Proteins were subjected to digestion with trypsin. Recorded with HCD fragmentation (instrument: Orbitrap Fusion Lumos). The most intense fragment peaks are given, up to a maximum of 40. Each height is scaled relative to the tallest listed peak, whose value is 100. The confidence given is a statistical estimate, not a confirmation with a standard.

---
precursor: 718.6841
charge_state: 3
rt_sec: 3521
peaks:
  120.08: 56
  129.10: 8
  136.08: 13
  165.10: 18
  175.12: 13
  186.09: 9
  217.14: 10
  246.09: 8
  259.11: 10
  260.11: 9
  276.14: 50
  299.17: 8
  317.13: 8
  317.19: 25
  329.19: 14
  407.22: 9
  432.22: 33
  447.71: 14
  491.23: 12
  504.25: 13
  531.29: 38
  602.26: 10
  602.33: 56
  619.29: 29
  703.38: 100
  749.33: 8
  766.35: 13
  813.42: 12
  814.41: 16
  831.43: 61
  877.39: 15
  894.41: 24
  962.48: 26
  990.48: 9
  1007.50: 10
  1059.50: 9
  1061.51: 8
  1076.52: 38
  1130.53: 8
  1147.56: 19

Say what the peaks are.
175.12,y1
317.19,y3
432.22,y4
531.29,y5
602.33,y6
703.38,y7
831.43,y8
962.48,y9
1076.52,y10
1147.56,y11
276.14,b2
491.23,b4
619.29,b5
766.35,b6
894.41,b7
1007.50,b8
813.42,y8-H2O
814.41,y8-NH3
407.22,y8-H2O++
1059.50,y10-NH3
1130.53,y11-NH3
259.11,b2-NH3
602.26,b5-NH3
749.33,b6-NH3
877.39,b7-NH3
990.48,b8-NH3
1061.51,b9-NH3
186.09,internal-AN
246.09,internal-NM
260.11,internal-MQ
299.17,internal-LAN
317.13,internal-ANM
120.08,imm(F)

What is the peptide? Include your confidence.
FQNTQFQLANMQTAVDAAR
Confidence: almost certain, 99%

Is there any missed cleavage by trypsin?
Count: 0.